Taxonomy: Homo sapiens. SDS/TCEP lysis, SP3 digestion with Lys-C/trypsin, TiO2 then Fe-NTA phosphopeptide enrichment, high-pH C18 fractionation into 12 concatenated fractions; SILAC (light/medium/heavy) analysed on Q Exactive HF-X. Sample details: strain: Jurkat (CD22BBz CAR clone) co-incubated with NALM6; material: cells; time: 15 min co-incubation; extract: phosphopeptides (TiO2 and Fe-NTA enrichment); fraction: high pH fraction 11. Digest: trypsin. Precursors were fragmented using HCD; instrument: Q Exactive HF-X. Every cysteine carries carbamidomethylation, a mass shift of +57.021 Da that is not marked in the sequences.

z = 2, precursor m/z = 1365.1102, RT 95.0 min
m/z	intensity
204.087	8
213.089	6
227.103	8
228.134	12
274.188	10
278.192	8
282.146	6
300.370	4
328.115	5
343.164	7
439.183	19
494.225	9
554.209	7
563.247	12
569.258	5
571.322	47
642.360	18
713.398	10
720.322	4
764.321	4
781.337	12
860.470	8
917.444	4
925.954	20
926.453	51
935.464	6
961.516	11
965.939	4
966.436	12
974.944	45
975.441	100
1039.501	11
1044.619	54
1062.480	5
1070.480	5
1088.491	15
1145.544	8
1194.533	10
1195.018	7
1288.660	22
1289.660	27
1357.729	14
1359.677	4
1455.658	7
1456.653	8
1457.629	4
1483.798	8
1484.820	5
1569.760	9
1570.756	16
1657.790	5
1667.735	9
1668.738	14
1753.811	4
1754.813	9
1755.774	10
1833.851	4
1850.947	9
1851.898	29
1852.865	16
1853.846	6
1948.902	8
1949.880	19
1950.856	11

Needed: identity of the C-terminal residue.
That is arginine (R).

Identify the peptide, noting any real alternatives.
- NLDPDPEPPSPDS(ph)PTETFAAPAEVR, probability 98%

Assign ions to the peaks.
213.089,int DP
227.103,int PE
228.134,b2
274.188,y2
282.146,int PPS
328.115,int DPD
343.164,b3
439.183,int PDPE
494.225,int PPSPD
571.322,y5
642.360,y6
713.398,y7
764.321,b7-NH3
781.337,b7
860.470,y8
925.954,y18-H3PO4++
961.516,y9
965.939,y18-H2O++
966.436,y18-NH3++
974.944,y18++
975.441,b9
1062.480,b10
1288.660,y12
1289.660,y12 13C
1455.658,y13
1456.653,y13 13C
1569.760,y15-H3PO4
1570.756,y15-H3PO4 13C
1667.735,y15
1668.738,y15 13C

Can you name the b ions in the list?
b2, b3, b7, b9 and b10.

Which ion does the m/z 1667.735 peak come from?
m/z 1667.735 corresponds to y15, i.e. the last 15 residues (PDSPTETFAAPAEVR), charge 1+.

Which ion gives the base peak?
m/z 975.441 is due to b9, that is, the first 9 residues (NLDPDPEPP), charge 1+.

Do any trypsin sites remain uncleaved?
No missed sites.